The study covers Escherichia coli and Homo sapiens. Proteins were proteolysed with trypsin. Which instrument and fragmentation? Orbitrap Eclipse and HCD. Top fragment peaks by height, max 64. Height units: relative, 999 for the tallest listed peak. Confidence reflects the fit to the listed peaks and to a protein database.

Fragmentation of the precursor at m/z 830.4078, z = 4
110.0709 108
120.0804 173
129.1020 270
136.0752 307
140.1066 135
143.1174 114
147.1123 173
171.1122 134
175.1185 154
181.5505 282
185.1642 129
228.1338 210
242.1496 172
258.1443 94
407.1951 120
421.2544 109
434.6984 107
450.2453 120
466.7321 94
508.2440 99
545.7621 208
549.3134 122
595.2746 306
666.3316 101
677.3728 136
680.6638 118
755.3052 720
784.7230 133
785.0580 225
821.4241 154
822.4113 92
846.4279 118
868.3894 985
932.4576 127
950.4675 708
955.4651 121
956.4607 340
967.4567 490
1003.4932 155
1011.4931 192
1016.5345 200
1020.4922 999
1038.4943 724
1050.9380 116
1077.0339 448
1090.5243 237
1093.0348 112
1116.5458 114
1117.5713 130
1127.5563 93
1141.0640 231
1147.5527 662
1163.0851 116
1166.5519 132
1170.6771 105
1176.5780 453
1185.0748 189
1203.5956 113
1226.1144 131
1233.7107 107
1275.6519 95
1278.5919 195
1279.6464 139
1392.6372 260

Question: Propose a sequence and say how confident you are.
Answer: LGLHQQGSEPSYLDRTEQLQAVLC(cam)STMEK - 0.99

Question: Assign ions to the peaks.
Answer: 147.1123 y1, 407.1951 y3, 508.2440 y4, 595.2746 y5, 755.3052 y6, 868.3894 y7, 434.6984 y7 2+, 967.4567 y8, 1038.4943 y9, 1166.5519 y10, 1279.6464 y11, 1011.4931 y17 2+, 1093.0348 y18 2+, 1185.0748 y20 2+, 171.1122 b2, 421.2544 b4, 549.3134 b5, 677.3728 b6, 821.4241 b8, 950.4675 b9, 956.4607 b17 2+, 1020.4922 b18 2+, 680.6638 b18 3+, 1077.0339 b19 2+, 1141.0640 b20 2+, 1176.5780 b21 2+, 784.7230 b21 3+, 1226.1144 b22 2+, 129.1020 y1-H2O, 258.1443 y2-H2O, 932.4576 b9-H2O, 466.7321 b9-H2O 2+, 1116.5458 b11-H2O, 143.1174 a2, 242.1496 internal QL, 110.0709 imm(H), 136.0752 imm(Y), 785.0580 b21 3+ isotope

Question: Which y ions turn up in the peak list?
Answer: y1, y3, y4, y5, y6, y7, y8, y9, y10, y11, y17, y18 and y20.

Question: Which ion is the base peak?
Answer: The ion b18 2+ gives the peak at m/z 1020.4922; it corresponds to the first 18 residues (LGLHQQGSEPSYLDRTEQ), charge 2+.

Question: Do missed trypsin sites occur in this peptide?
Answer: Number missed: 1, directly after R15.